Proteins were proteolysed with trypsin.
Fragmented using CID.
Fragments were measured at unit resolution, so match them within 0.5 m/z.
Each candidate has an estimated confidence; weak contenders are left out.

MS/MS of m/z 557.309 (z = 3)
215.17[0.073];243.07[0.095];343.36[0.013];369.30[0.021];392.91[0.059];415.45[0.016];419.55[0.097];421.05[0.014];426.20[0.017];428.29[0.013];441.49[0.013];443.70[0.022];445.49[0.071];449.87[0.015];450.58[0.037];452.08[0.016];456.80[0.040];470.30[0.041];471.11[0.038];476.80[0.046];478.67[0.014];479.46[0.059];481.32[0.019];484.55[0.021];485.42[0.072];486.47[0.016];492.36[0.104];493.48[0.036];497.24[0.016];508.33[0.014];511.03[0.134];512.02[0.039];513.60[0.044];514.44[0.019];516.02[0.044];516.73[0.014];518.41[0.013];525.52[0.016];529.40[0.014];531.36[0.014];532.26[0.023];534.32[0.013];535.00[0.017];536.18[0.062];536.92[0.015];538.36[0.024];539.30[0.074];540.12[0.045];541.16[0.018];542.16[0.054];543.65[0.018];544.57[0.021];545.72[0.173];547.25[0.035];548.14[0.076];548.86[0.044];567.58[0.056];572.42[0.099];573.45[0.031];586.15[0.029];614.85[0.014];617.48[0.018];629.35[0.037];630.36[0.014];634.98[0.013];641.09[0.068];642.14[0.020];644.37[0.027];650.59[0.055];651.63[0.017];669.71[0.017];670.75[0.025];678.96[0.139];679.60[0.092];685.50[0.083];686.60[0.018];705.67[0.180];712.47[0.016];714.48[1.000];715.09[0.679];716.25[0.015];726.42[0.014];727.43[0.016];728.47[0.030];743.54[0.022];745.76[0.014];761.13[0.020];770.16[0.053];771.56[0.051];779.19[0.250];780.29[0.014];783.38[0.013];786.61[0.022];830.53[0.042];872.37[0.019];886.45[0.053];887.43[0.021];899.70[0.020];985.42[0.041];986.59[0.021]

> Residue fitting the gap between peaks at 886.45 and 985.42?
Subtraction gives 98.97, which matches the residue mass of valine (V) (99.07).

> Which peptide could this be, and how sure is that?
LEAGERDDVLSPLKK
Chance of being right: 0.99
Lower-ranked matches: none

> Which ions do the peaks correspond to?
a2 = 215.17, b2 = 243.07, y7(2+) = 392.91, y4 = 485.42, y4+i = 486.47, y5 = 572.42, y5+i = 573.45, y11(2+) = 650.59, y12(2+) = 678.96, y6 = 685.50, y6+i = 686.60, y13-H2O(2+) = 705.67, y13(2+) = 714.48, y14(2+) = 779.19, b8 = 886.45, b8+i = 887.43, y8 = 899.70, b9 = 985.42, b9+i = 986.59